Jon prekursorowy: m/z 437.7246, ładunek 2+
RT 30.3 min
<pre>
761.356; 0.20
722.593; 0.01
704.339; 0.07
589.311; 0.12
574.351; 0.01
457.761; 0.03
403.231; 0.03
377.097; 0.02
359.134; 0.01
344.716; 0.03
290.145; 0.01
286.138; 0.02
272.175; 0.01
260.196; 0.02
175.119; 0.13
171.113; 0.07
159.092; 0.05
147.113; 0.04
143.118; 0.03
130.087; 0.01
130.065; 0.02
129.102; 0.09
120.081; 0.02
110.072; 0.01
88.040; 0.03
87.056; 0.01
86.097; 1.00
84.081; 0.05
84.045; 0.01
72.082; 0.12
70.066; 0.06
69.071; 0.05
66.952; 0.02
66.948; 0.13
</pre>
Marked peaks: y(1) = 175.119, y(2) = 290.145, y(3) = 403.231, y(4) = 589.311, y(5) = 704.339, y(6) = 761.356, b(2) = 171.113, b(3) = 286.138, a(2) = 143.118, internal GDW = 359.134, imm. L/I = 86.097, imm. D = 88.040, imm. W = 159.092
Sequence: IGDWIDR, very high
Chemical formula: C39H59N11O12; Bond coverage: 6 of 6; Species: Caulobacter vibrioides

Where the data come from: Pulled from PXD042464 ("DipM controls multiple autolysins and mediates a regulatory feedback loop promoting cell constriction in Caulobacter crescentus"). Origin (species): Caulobacter vibrioides. The study maps protein interaction partners of the cell-division regulator DipM and its autolysin targets in Caulobacter crescentus by crosslinking co-immunoprecipitation and mass spectrometry. These runs belong to the SdpA-FLAG bait experiment, in which the FLAG-tagged lytic transglycosylase SdpA is compared with an untagged SdpA control strain. The protein sample was treated with trypsin for digestion. The instrument was Q Exactive Plus, and the fragmentation method was HCD.